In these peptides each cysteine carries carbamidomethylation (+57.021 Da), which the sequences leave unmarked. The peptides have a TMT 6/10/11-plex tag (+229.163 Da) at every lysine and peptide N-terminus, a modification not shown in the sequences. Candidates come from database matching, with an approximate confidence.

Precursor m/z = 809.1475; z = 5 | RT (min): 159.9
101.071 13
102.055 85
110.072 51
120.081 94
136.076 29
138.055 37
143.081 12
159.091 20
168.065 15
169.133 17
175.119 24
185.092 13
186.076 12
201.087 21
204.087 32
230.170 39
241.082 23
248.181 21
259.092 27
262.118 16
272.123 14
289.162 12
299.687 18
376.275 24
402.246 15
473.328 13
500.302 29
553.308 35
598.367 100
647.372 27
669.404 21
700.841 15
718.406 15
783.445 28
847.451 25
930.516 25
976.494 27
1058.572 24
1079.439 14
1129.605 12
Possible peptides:
1. GVNFAEEPM(+15.99)RS(+79.97)DS(+79.97)ENGEEEEAAEAGAFNAPVINR (probable, 90%)
Modified residues: oxidation on M9, phosphorylation on S11 and phosphorylation on S13
Chemical formula: C159[13C]4H252N45[15N]O68P2S
Calculated mass: 4040.6976 Da
Precursor error: +0.9 ppm
Share of listed intensity explained: 67%
Bonds covered: 14 of 33
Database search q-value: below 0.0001
Precursor neutral mass: 4040.701 Da
Stretches of unproven order: G1-N3, P8-E23, G25-A26, P30-V31
Ions assigned: 102.06 -> E immonium, 120.08 -> F immonium, 143.08 -> int AA, 175.12 -> y_1, 201.09 -> int AE, 230.17 -> intact tag, 241.08 -> int EE-H2O, 259.09 -> int EE, 262.12 -> int NF, 272.12 -> int EAA, 289.16 -> y_2, 299.69 -> y_5^2+, 402.25 -> y_3, 500.30 -> b_3, 598.37 -> y_5, 647.37 -> b_4, 669.40 -> y_6, 718.41 -> b_5, 783.45 -> y_7, 847.45 -> b_6, 930.52 -> y_8, 976.49 -> b_7, 1058.57 -> y_10, 1129.61 -> y_11

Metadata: The material is from Mus musculus. Conditions of this sample: method: TMT labelled, phosphopeptide enrichment, LC-MS/MS. Protease: trypsin. The fragmentation method was HCD.